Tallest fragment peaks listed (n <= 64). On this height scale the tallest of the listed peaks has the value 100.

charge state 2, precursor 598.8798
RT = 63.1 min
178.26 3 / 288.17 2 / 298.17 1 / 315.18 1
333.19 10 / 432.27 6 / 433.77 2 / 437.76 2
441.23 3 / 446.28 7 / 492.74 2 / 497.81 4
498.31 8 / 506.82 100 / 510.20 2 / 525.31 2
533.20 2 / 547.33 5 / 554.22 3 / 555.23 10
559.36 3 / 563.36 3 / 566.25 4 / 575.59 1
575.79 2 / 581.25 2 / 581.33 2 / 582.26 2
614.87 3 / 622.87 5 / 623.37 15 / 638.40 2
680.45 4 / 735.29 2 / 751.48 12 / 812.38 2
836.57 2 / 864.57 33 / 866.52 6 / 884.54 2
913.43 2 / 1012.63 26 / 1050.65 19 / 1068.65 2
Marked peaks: y2 = 333.19 | y3 = 446.28 | y4 = 559.36 | y8 = 1012.63 | y8^2 = 506.82 | y9^2 = 563.36 | b5 = 525.31 | b6 = 638.40 | b7 = 751.48 | b8 = 864.57 | b9 = 1050.65 | y2-18 = 315.18 | y8-18^2 = 497.81 | y8-17^2 = 498.31 | a8 = 836.57 | internal-PSRILL = 680.45
What it could be:
1) ALPSRILLWK: secure, 99%
Chemical formula: C58H97N15O12
Calculated mass: 1195.7441 Da
Mass error: +0.8 ppm
Explained intensity: 71%
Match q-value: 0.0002
Protein match: Matrix remodeling-associated protein 8 (MXRA8, Q9BRK3)
Organism: Homo sapiens
Precursor neutral mass: 1195.745 Da

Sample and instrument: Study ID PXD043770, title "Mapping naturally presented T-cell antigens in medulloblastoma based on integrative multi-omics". Sample source (organism): Homo sapiens. Recorded for this sample: material: brain tumor tissue; clinical group: medulloblastoma; extract: HLA class I immunoprecipitation (W6/32). Note that the peptides were measured with no protease digestion. Instrument and fragmentation method: Orbitrap Fusion Lumos, CID.